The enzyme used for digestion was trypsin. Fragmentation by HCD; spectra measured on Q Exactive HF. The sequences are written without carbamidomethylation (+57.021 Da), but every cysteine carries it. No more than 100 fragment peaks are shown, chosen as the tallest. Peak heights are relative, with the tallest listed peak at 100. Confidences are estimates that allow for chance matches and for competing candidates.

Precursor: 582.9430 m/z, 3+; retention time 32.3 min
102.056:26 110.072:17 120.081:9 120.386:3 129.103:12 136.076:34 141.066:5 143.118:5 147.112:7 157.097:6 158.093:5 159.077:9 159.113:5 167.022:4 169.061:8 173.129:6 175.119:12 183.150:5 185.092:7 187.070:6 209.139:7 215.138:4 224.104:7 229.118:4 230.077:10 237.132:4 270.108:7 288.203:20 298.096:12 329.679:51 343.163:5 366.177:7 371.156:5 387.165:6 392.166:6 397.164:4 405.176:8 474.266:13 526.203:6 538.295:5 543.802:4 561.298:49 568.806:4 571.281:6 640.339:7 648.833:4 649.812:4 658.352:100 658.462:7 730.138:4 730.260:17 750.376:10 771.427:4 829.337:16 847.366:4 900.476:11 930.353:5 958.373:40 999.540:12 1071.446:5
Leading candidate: EGTYCHVELPSGELR, probability 0.99
PTMs: only the fixed ones
Calculated mass: 1745.8043 Da
Precursor error: +1.7 ppm
Bond coverage: 10 of 14
Measured neutral mass: 1745.807 Da
What each peak is:
y6 658.352
y6++ 329.679
y5 561.298
b8-H2O 958.373
immonium Y 136.076
a1 102.056
y2 288.203
immonium H 110.072
b6-H2O 730.260
b7-H2O 829.337
y4 474.266
y1 175.119
y9 999.540
int. CH 298.096
y8 900.476
a2 159.077
b2-H2O 169.061
int. HVE 366.177
b3-H2O 270.108
y6-H2O 640.339
int. HV-CO 209.139
int. PS 185.092
b2 187.070
int. CHVE 526.203
int. PS-CO 157.097
b9-H2O 1071.446
int. PSGE 371.156
y1-NH3 158.093
int. HV 237.132
int. CHV 397.164
y7 771.427
y10++ 568.806
int. VE 229.118